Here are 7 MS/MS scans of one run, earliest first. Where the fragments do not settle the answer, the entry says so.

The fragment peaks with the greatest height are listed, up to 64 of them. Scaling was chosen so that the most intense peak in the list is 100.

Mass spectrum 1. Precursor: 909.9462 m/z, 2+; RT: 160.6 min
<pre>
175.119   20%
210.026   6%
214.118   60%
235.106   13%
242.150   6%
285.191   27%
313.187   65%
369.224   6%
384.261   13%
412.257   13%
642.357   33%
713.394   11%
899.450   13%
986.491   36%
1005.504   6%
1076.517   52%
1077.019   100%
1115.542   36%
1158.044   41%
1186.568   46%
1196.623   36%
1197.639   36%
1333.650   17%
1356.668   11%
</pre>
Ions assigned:
mz,ion
175.119,y1
235.106,b2
242.150,int(GLA)
642.357,y6
713.394,y7
899.450,y9
986.491,y10
1115.542,y11
1186.568,y12
1356.668,y14
Best hit: SFVEGLAESGEAPADALR (confidence 0.99)
Matched intensity: 32%
Source protein: Uncharacterized protein (PP_1627, Q88ME6)
Taxon: Pseudomonas putida

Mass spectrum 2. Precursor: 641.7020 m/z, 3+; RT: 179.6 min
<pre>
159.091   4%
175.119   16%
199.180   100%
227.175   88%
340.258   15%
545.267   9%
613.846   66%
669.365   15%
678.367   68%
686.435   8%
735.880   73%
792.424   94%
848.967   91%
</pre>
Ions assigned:
mz,ion
175.119,y1
199.180,a2
227.175,b2
340.258,b3
613.846,y11++
669.365,y12-H2O++
678.367,y12++
686.435,y5
735.880,y13++
792.424,y14++
848.967,y15++
Best hit: LLILDEPTAGVDIELRR (confidence 0.90)
Matched intensity: 98%
Source protein: ABC transporter-ATP binding subunit (yadG, Q88LN4)
Taxon: Pseudomonas putida

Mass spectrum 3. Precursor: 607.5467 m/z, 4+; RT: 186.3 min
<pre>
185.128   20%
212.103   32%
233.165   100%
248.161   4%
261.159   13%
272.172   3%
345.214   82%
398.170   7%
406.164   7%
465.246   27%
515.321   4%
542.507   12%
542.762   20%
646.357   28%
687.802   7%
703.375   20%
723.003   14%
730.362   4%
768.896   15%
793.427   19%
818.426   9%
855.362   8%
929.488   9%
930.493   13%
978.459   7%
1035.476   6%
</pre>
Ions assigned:
mz,ion
212.103,int(PN)
233.165,a2
248.161,y2
261.159,b2
345.214,y3
398.170,int(PNAD)
515.321,y5
542.507,y19++++
542.762,y19++++ isotope
646.357,y6
723.003,y19+++
730.362,y13++
793.427,y7
930.493,y8
978.459,y17++
1035.476,y18++
Best hit: LFPNADFYHASAYHFMGIPTK (confidence 0.99)
Matched intensity: 75%
Source protein: Citrate synthase (prpC, Q88KF5)
Taxon: Pseudomonas putida

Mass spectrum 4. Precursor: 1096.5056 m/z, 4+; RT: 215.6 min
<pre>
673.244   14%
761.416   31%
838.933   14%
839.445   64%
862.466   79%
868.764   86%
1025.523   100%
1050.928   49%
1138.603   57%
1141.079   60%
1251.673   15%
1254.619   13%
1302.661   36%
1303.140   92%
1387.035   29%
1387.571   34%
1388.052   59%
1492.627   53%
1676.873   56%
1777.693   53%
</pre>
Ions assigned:
mz,ion
761.416,y8
862.466,y9
1025.523,y10
1138.603,y11
1141.079,y21++
1251.673,y12
1388.052,b24++
Best hit: DLWYHEATDNAGDDC(+57.02)IPEPMEAEDPLFILYTSGSTGKPK (confidence 0.60)

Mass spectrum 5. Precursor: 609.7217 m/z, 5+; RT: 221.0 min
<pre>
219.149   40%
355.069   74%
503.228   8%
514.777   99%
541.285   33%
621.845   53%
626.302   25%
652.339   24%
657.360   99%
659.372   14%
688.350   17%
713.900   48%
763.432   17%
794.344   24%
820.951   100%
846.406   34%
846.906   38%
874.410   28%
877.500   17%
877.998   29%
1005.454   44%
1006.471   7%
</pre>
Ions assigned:
mz,ion
514.777,y9++
621.845,y11++
657.360,y12++
713.900,y13++
763.432,y14++
794.344,b8
820.951,y15++
877.500,y16++
877.998,y16++ isotope
Best hit: AAAFDGNFIAANQIDVLATLPTRDEAIAR (confidence 0.90)
Matched intensity: 56%
Source protein: Large ribosomal subunit protein uL10 (rplJ, Q88QP3)
Taxon: Pseudomonas putida

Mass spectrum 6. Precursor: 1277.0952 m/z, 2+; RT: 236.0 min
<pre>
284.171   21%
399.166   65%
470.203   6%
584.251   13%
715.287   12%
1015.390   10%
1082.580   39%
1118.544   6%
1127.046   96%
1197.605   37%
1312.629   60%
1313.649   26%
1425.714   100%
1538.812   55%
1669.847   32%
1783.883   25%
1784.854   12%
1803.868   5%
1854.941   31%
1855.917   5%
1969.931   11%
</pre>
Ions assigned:
mz,ion
284.171,y2
399.166,int(PWD)
470.203,int(PWDA)
584.251,b5
715.287,int(PWDANM)
1015.390,b9
1082.580,y10
1118.544,y20-NH3++
1127.046,y20++
1197.605,y11
1312.629,y12
1425.714,y13
1538.812,y14
1669.847,y15
1783.883,y16
1854.941,y17
1969.931,y18
Best hit: DGQPWDANMILDDGGDLTELLHK (confidence 0.50) / DGQPWDANMILDDGGDLTEILHK (confidence 0.50)
Mass alone cannot separate the I and L versions.

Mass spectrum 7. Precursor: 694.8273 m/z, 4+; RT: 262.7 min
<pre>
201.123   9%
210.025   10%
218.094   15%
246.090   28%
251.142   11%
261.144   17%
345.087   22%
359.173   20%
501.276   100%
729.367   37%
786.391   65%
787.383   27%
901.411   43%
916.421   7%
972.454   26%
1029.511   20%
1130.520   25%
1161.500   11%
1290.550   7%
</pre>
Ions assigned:
mz,ion
218.094,a2
246.090,b2
251.142,y4++
359.173,b3
501.276,y4
729.367,y6
786.391,y7
901.411,y8
972.454,y9
1130.520,y11
1161.500,b12
1290.550,y12
Best hit: NMITGAAQMDGAILVC(+57.02)SAADGPMPQTR (confidence 0.90)
Matched intensity: 78%

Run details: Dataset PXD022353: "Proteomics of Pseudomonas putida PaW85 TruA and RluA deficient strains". The sample was sourced from Pseudomonas putida KT2440. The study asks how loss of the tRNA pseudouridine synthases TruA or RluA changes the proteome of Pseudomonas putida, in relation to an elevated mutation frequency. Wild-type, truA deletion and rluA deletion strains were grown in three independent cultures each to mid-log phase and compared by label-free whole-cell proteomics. Sample conditions: strain: PaW85 (KT2440 isogenic); material: whole cells; genotype: rluA deletion; medium: M9 glucose + casamino acids; time: mid-log phase. Peptides were generated by digestion with trypsin. Recorded on LTQ Orbitrap XL.